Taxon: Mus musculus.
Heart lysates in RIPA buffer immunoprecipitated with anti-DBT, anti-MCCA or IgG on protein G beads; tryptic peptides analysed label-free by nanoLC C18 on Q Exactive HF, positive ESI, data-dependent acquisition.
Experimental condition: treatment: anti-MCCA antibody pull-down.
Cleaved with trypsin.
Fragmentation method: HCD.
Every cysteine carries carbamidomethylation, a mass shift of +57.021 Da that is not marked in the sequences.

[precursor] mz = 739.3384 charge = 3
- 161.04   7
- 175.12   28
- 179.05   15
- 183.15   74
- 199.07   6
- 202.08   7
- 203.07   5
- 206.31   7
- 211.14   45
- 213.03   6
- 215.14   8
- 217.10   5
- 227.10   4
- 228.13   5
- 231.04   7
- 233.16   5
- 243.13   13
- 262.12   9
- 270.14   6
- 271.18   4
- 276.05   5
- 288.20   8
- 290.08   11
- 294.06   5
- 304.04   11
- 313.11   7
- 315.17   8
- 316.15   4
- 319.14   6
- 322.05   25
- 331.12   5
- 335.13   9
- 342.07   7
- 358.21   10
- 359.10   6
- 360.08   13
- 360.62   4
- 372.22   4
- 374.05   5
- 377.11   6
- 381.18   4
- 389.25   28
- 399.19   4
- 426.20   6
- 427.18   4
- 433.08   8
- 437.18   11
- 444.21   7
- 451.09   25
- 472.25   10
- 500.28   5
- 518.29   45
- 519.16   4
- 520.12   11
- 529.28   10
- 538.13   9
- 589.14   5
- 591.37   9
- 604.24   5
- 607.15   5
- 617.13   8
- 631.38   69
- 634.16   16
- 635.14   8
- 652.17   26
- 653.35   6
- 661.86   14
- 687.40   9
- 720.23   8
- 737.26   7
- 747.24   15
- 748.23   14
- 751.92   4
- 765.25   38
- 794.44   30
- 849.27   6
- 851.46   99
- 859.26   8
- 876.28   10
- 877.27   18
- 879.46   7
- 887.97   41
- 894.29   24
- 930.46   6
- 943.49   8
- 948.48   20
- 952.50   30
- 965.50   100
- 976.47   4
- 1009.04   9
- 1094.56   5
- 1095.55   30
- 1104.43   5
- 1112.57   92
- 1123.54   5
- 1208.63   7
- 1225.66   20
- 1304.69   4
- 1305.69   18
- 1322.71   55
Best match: no peptide assigned
Neutral mass: 2214.993 Da